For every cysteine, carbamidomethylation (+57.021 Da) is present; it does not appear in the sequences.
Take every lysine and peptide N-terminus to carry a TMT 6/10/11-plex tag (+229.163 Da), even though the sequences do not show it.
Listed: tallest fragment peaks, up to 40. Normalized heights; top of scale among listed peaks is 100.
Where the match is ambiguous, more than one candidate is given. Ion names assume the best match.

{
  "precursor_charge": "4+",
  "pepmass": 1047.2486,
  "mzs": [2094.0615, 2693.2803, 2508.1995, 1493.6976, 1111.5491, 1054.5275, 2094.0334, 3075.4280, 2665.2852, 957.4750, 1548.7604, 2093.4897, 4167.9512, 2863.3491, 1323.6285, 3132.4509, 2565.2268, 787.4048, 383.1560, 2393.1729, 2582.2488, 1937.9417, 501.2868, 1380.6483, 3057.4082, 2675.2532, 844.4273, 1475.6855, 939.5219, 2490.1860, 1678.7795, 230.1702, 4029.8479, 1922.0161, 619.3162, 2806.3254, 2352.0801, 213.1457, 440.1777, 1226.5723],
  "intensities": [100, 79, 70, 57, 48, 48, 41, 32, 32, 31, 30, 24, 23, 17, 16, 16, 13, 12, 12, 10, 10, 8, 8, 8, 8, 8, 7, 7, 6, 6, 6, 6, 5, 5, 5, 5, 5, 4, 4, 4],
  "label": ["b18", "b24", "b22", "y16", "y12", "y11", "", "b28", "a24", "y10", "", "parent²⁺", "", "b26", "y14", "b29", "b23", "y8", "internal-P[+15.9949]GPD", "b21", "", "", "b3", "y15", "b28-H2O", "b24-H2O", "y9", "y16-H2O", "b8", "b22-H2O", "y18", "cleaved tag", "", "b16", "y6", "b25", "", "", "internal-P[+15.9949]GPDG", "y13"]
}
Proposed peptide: VGDRGPAGP[+15.9949]P[+15.9949]GGP[+15.9949]GDKGDP[+15.9949]GEDGQP[+15.9949]GPDGPP[+15.9949]GPAGTTGQR (unlikely, 30%)
Observed mass: 4184.965 Da

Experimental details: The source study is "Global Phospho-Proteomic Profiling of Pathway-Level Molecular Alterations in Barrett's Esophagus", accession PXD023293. Species sampled: Homo sapiens. Recorded for this sample: material: esophageal biopsy; multiplexed: Barrett's esophagus, paired adjacent normal and non-Barrett's control biopsies. Digestion: trypsin. Run on Q Exactive HF-X. Charge deconvolution was applied to those fragments whose charge was readable.